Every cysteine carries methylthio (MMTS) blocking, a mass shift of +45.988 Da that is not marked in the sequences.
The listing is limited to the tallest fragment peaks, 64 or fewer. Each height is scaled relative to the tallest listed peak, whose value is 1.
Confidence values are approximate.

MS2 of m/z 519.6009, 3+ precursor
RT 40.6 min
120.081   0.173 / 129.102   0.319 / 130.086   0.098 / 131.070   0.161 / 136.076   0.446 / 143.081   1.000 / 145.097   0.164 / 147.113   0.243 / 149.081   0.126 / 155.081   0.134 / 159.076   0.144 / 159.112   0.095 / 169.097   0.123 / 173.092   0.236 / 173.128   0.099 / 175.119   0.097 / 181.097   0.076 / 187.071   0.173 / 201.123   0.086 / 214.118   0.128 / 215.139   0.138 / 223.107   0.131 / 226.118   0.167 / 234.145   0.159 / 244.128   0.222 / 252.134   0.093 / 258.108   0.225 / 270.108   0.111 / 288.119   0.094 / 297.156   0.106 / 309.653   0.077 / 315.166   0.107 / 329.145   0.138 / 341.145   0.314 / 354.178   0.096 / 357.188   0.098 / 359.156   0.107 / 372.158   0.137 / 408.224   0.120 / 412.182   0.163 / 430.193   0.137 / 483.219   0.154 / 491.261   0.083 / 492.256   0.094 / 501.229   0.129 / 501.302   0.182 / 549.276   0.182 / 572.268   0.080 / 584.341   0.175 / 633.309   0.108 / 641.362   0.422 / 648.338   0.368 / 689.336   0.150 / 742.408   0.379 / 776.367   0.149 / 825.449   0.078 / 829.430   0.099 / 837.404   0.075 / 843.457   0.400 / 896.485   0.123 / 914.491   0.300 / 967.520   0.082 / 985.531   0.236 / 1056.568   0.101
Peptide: AAADATAAATTGT[Dehydrated]PAVSK - 85%
Formula: C65H109N19O25 | Precursor error: -2.1 ppm | Share of listed intensity explained: 63% | Bond coverage: 13 of 17 | Measured neutral mass: 1555.781 Da | Order taken from the database: A5-T6, P14-V16
Annotated peaks: 143.081: b2, 641.362: y7, 843.457: y9, 742.408: y8, 129.102: y1-H2O, 914.491: y10, 147.113: y1, 985.531: y11, 173.092: internal AT, 258.108: internal AAD, 244.128: internal ATA, 501.302: y5, 584.341: y6, 187.071: internal AD, 226.118: internal ATA-H2O, 145.097: internal AT-CO, 234.145: y2, 483.219: b6-H2O, 159.076: internal TG, 329.145: b4, 155.081: internal AT-H2O, 501.229: b6, 214.118: b3, 896.485: y10-H2O, 169.097: internal PA, 270.108: internal DAT-H2O, 359.156: internal ADAT, 315.166: internal ATAA, 1056.568: y12, 130.086: y1-NH3, 288.119: internal DAT, 252.134: internal T[Dehydrated]PA, 967.520: y11-H2O, 572.268: b7, 825.449: y9-H2O, 181.097: internal T[Dehydrated]P

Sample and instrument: The sample was taken from Marchantia polymorpha. Digestion protease: trypsin. Fragmentation was carried out by HCD, with Orbitrap Exploris 480 as the instrument.